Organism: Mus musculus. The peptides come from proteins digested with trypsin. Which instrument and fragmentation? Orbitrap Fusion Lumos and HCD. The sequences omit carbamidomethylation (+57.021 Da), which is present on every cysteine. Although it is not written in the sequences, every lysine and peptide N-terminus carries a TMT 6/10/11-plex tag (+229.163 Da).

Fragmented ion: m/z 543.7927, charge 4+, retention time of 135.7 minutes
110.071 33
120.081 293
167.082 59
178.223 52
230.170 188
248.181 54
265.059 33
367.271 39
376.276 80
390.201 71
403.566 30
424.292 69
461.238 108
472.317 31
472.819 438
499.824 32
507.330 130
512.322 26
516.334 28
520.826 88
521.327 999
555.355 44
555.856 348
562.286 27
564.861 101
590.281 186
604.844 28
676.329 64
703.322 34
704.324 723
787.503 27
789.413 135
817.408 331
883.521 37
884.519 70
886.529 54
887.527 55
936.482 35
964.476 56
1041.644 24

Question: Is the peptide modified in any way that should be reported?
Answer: Modified: yes (phosphorylation on S8).

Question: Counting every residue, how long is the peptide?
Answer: The peptide is 12 residues long.

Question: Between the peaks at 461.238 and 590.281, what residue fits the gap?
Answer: The match is glutamate (E): gap 129.043, residue mass 129.043.

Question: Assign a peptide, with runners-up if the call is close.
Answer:
  CAENLFPS[+79.9663]PNKK: 0.99

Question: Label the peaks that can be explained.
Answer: imm(F) = 120.081, tag ion = 230.170, PS[+79.9663] internal = 265.059, y2²⁺ = 367.271, y1 = 376.276, b1 = 390.201, y6³⁺ = 403.566, y3²⁺ = 424.292, b2 = 461.238, y4²⁺ = 472.819, y5-H3PO4²⁺ = 507.330, y6-H3PO4²⁺ = 555.856, a3 = 562.286, b3 = 590.281, y6²⁺ = 604.844, a4 = 676.329, b4 = 704.324, a5 = 789.413, b5 = 817.408, a6 = 936.482, b6 = 964.476